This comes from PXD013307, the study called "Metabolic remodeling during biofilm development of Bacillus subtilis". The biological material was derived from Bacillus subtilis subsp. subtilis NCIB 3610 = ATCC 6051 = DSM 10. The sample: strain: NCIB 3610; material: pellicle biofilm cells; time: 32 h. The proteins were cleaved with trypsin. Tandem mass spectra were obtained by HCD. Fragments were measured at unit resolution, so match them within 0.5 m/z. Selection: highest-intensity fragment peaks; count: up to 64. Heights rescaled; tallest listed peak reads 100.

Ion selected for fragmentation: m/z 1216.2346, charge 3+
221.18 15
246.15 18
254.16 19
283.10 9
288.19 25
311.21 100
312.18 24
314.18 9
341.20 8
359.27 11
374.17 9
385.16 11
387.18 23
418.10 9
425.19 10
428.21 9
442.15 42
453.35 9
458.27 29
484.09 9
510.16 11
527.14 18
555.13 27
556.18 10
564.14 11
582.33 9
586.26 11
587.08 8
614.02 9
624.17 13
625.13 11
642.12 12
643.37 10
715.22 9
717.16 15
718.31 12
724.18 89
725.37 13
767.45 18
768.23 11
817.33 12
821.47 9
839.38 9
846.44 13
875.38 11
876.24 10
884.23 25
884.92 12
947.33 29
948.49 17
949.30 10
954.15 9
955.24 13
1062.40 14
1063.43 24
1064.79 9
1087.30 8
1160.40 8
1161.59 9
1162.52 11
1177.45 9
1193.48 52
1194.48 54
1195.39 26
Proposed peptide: TFGFEQEDEELPVNMISFSPGVMDTEMQAVIR
Probability correct: 99%
Mods: none
Theoretical neutral mass: 3645.6677 Da
Mass error: +3.9 ppm
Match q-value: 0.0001
Neutral mass: 3645.682 Da
Fragment annotation: y(2) 288.19, y(6)^2 359.27, y(3) 387.18, y(4) 458.27, b(5)-H2O 564.14, b(5) 582.33, y(5) 586.26, y(6) 717.16, y(13)^2 724.18, y(14)^2 767.45, b(7) 839.38, y(7) 846.44, y(8) 947.33, y(8) M+1 948.49, b(8) 954.15, y(9) 1062.40, y(19)^2 1063.43, y(21)^2 1161.59, y(10) 1193.48, b(10)-H2O 1194.48, b(10)-H2O M+1 1195.39